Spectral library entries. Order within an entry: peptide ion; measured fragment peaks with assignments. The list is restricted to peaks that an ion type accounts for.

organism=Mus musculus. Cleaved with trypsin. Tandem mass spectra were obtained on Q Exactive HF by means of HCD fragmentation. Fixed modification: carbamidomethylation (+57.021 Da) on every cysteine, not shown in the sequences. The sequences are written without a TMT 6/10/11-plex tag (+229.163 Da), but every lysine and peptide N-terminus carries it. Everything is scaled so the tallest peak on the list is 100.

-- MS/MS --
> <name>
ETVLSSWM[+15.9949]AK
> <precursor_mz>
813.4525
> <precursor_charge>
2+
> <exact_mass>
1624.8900
(230.17,100) [whole tag]
(460.26,56) [b2]
(559.33,52) [b3]
(359.21,45) [b1]
(376.27,40) [y1]
(672.41,38) [b4]
(530.35,34) [y3-CH4SO]
(781.45,32) [precursor-CH4SO^2]
(447.31,29) [y2]
(759.44,28) [b5]
(890.49,23) [y6-CH4SO]
(331.22,23) [a1]
(531.33,21) [a3]
(828.47,17) [b6-H2O]
(803.46,16) [y5-CH4SO]
(716.43,16) [y4-CH4SO]
(1003.58,15) [y7-CH4SO]
(846.48,15) [b6]
(432.26,13) [a2]
(159.09,8) [W immonium]
(1115.59,7) [b8-CH4SO]
(541.32,7) [b3-H2O]
(1203.69,7) [y9-CH4SO]
(644.42,7) [a4]
Confidence: very high

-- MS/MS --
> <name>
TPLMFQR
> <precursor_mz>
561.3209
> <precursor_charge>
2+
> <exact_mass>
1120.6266
(230.17,100) [whole tag]
(175.12,76) [y1]
(541.35,68) [b3]
(120.08,65) [F immonium]
(211.14,54) [internal-PL]
(331.22,54) [b1]
(791.42,47) [y6]
(672.39,41) [b4]
(303.22,40) [a1]
(342.18,29) [internal-PLM]
(183.15,27) [internal-PL-CO]
(286.15,23) [y2-NH3]
(513.36,19) [a3]
(276.13,19) [internal-FQ]
(158.09,16) [y1-NH3]
(644.40,15) [a4]
(433.22,14) [y3-NH3]
(774.40,12) [y6-NH3]
(581.29,12) [y4]
(450.24,12) [y3]
(303.18,11) [y2]
(694.37,8) [y5]
(564.26,7) [y4-NH3]
Confidence: very high